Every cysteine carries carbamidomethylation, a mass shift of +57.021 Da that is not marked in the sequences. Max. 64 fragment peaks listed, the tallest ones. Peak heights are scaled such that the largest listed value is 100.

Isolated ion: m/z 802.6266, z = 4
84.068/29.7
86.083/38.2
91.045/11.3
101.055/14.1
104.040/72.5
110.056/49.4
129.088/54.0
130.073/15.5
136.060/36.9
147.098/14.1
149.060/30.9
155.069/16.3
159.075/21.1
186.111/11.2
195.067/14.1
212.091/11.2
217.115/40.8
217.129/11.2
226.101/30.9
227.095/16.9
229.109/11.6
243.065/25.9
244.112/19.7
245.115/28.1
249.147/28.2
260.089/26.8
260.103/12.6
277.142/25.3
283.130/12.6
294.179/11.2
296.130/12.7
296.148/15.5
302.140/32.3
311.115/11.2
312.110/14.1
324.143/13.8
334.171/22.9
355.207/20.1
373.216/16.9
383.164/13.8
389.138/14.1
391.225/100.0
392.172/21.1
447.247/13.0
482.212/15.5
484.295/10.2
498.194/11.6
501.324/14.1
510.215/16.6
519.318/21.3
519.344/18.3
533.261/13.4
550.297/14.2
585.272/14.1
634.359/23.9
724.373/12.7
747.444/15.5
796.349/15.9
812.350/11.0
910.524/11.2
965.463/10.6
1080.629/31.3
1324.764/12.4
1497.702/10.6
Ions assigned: y2 +FK at 294.18 | y5 +DKP at 634.36 | y6 +I at 747.44 | y9 +GLY at 1080.63 | b2 +MQ at 260.10 | y4-H2O at 501.32 | y7-NH3²⁺ at 447.25
Proposed peptides:
  MQEAS(ph)NGKDTMTGHWEIMGLYIDKPFK, doubtful, 25%
  MQEASNGKDT(ph)MTGHWEIMGLYIDKPFK, doubtful, 15%
  MQEASNGKDTMT(ph)GHWEIMGLYIDKPFK, doubtful, 10%
  MQEASNGKDTMTGHWEIMGLY(ph)IDKPFK, doubtful, 5%
The site of the modification is ambiguous.
Neutral mass: 3206.477 Da

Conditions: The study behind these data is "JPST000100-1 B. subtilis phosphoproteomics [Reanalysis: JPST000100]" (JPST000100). The sample derives from Bacillus subtilis. Conditions of this sample: extract: phosphopeptide enrichment. Cleavage enzyme: trypsin. Instrument for these spectra: TripleTOF 5600.